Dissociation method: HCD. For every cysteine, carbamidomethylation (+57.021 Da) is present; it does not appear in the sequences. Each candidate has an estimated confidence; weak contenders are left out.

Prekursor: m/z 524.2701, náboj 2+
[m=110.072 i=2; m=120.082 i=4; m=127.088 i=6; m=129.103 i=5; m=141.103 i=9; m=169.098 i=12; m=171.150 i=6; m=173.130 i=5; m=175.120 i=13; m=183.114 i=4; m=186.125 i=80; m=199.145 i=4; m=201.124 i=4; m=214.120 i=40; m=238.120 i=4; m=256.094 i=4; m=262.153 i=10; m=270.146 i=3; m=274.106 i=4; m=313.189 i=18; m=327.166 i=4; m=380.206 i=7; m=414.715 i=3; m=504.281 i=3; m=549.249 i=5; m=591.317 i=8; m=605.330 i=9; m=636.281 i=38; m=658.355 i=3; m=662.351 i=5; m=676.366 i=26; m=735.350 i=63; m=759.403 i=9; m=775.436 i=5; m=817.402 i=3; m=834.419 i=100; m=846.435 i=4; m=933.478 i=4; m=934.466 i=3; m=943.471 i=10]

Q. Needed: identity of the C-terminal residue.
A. The residue is arginine (R).

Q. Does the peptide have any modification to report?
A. Modifications to report: none.

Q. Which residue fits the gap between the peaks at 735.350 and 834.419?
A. The step is 99.069; valine (V) has residue mass 99.068 and matches it.

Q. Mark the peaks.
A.
834.419 → y7
186.125 → a2
735.350 → y6
214.120 → b2
636.281 → y5
313.189 → b3
175.120 → y1
171.150 → internal VV-CO
549.249 → y4
199.145 → internal VV

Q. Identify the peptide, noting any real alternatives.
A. NVVVSNMER [confident, 99%]